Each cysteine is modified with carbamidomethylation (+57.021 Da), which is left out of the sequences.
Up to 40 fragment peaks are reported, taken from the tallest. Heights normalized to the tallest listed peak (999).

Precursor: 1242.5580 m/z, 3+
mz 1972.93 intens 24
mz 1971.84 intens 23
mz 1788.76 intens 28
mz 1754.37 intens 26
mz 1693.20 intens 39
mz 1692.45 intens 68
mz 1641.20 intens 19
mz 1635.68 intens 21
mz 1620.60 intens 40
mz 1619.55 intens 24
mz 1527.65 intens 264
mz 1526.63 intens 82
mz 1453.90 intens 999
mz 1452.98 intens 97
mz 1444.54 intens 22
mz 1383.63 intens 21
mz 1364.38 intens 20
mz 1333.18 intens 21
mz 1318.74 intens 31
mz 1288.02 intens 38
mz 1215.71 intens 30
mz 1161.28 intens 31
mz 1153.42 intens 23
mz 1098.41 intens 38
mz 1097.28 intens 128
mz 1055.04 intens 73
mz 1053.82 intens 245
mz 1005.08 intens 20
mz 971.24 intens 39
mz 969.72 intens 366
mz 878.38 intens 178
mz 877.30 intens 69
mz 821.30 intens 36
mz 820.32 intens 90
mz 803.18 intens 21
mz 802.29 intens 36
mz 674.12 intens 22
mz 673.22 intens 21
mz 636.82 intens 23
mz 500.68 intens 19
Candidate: DTLDDLFPN(+0.98)EDEQSPAPSPGGGDVSGQHGGYEIPAR, probability 30%; or DTLDDLFPNEDEQ(+0.98)SPAPSPGGGDVSGQHGGYEIPAR, probability 25%; or DTLDDLFPNEDEQSPAPSPGGGDVSGQ(+0.98)HGGYEIPAR, probability 15%; or DTLDDLFPNEDEQSPAPSPGGGDVSGQHGGYEIPAR via the M+1 peak, probability 10%
Fragment annotation (best match): b(6) = 673.22; b(7)-H2O = 802.29; b(7)-H2O 13C = 803.18; b(7) = 820.32; b(7) 13C = 821.30; y(18) 2+ = 877.30; y(20) 2+ or y(29) 3+ = 969.72; y(22) 2+ = 1053.82; y(23) 2+ = 1097.28; b(27) 2+ = 1364.38; y(29)-H2O 2+ = 1444.54; y(29) 2+ = 1453.90; y(30) 2+ = 1527.65; b(14) = 1620.60; b(32) 2+ = 1635.68; b(33) 2+ = 1692.45; b(16) = 1788.76

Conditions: Taxon: Homo sapiens. Experimental condition: strain: 38HK (HPV38 E6/E7-transformed keratinocytes); material: nuclear protein extract; extract: tandem affinity purification (IgG then calmodulin). Cleaved with trypsin. Which instrument and fragmentation? LTQ Orbitrap Elite and CID. Fragment tolerance: 0.5 m/z.